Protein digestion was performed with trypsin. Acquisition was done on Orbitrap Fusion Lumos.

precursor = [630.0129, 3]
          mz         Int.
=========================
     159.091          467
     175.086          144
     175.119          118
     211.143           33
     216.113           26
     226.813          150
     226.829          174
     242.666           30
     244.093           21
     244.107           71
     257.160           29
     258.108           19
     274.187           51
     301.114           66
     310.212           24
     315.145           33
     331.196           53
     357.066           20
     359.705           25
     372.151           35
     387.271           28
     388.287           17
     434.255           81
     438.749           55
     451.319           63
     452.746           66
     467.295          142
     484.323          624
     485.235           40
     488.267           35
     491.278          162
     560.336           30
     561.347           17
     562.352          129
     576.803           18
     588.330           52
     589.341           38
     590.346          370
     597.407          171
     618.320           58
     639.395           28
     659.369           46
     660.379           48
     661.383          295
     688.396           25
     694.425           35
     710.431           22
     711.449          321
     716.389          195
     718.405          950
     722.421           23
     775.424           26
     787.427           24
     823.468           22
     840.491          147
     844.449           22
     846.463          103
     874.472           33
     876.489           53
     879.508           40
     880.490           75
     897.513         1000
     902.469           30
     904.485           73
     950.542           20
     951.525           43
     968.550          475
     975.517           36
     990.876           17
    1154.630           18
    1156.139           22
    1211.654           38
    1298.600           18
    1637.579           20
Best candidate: (+304.21)-EGVAGWSGENLPLVR, probability 0.99
Elemental formula: C78[13C]7H135N21[15N]2O25
Monoisotopic mass: 1887.0175 Da
Precursor mass error: -0.3 ppm
Matched intensity: 70%
Precursor neutral mass: 1887.017 Da
Annotated peaks:
175.119: y1
274.187: y2
387.271: y3
484.323: y4
242.666: y4++
597.407: y5
711.449: y6
840.491: y7
897.513: y8
434.255: b1
491.278: b2
590.346: b3
661.383: b4
718.405: b5
904.485: b6
257.160: y2-NH3
467.295: y4-NH3
694.425: y6-NH3
823.468: y7-NH3
879.508: y8-H2O
880.490: y8-NH3
562.352: a3
876.489: a6
211.143: int. LP
216.113: int. GW-CO
244.093: int. EN
244.107: int. GW
301.114: int. GEN
310.212: int. PLV
315.145: int. AGW
159.091: immonium W